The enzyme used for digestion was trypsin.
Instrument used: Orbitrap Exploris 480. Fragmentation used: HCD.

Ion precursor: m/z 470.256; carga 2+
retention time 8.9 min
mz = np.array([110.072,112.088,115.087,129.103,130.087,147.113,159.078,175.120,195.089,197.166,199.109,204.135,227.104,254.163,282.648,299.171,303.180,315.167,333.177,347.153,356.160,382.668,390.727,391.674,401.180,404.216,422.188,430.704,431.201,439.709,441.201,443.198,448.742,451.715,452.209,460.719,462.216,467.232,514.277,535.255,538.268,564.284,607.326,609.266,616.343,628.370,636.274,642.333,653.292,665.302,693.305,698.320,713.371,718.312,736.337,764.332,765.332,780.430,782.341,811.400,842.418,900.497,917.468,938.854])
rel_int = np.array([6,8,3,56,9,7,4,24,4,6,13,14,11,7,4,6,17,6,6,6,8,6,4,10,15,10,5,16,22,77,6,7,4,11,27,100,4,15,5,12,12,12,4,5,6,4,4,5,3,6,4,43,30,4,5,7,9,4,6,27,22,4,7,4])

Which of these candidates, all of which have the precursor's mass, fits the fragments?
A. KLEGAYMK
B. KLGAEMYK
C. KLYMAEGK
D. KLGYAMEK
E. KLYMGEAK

C, i.e. KLYMAEGK. Matched b and y ions stand at 3 for A, 3 for B, 8 for C, 3 for D and 5 for E.

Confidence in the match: firm, 99%
Peak annotations: 129.103 -> y1-H2O, 130.087 -> y1-NH3, 147.113 -> y1, 204.135 -> y2, 315.167 -> y3-H2O, 333.177 -> y3, 404.216 -> y4, 535.255 -> y5, 607.326 -> b5, 698.320 -> y6, 811.400 -> y7